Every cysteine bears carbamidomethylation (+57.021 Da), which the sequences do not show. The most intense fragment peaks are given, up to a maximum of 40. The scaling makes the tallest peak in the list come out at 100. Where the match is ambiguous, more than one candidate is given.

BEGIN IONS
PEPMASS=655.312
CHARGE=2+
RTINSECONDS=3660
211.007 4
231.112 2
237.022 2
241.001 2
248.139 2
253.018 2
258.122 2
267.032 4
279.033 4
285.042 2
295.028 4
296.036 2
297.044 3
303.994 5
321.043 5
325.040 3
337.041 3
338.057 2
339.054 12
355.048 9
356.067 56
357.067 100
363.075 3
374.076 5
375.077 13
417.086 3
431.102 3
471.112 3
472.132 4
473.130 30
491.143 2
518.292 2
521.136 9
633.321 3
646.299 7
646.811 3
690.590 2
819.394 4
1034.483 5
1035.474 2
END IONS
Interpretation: QFSQWDETLR 90%
Matched intensity: 8% | Bonds covered: 4 of 9 | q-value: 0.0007 | Organism: Danio rerio | Neutral mass: 1308.609 Da
Fragment matches:
248.139: a2
258.122: b2-H2O
518.292: y4
633.321: y5
646.299: prec-H2O++
646.811: prec-NH3++
819.394: y6
1034.483: y8

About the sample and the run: The sample is from Danio rerio. Conditions of this sample: material: photoreceptor outer segments (retina); genotype: wild type sibling; time: adult, 5 months; extract: sucrose gradient enriched outer segments. The enzyme used for digestion was trypsin. Fragmentation: HCD; instrument: Q Exactive HF.